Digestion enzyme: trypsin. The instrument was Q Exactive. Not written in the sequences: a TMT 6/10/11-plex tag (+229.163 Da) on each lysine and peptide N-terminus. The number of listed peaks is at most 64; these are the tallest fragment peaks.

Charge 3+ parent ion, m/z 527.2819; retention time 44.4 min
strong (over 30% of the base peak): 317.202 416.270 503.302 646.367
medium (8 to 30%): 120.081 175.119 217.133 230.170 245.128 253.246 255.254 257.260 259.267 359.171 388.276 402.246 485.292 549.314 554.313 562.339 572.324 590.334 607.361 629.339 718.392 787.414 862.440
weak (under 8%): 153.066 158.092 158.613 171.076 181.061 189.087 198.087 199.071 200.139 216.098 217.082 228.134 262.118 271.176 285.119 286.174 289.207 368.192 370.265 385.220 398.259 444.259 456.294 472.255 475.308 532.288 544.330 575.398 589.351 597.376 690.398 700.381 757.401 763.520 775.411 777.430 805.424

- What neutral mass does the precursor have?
  1578.824 Da. Working: subtract the proton mass 1.00728 from the m/z, then multiply by 3.

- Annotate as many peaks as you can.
  175.12: y(1) | 402.25: y(3) | 549.31: y(4) | 646.37: y(5) | 775.41: y(6) | 862.44: y(7) | 317.20: b(1) | 416.27: b(2) | 503.30: b(3) | 590.33: b(4) | 718.39: b(5) | 805.42: b(6) | 158.09: y(1)-NH3 | 271.18: y(2)-NH3 | 385.22: y(3)-NH3 | 532.29: y(4)-NH3 | 629.34: y(5)-NH3 | 757.40: y(6)-H2O | 398.26: b(2)-H2O | 485.29: b(3)-H2O | 572.32: b(4)-H2O | 700.38: b(5)-H2O | 787.41: b(6)-H2O | 289.21: a(1) | 388.28: a(2) | 475.31: a(3) | 562.34: a(4) | 690.40: a(5) | 777.43: a(6) | 189.09: internal SE-CO | 198.09: internal SQ-H2O | 199.07: internal SE-H2O | 200.14: internal NL-CO | 216.10: internal SQ | 217.08: internal SE | 217.13: internal PF-CO | 228.13: internal NL | 245.13: internal PF | 262.12: internal FN | 359.17: internal PFN | 472.26: internal PFNL | 120.08: F immonium | 230.17: intact tag

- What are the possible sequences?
  SVSSQSEPFNLR, probability 0.99

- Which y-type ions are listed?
  y1, y3, y4, y5, y6 and y7.

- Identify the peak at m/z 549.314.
  That peak, m/z 549.314, is y(4): the last 4 residues (FNLR), charge 1+.

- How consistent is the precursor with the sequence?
  The error is +2.1 ppm relative to the theoretical m/z of 527.2808.

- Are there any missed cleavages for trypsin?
  Zero.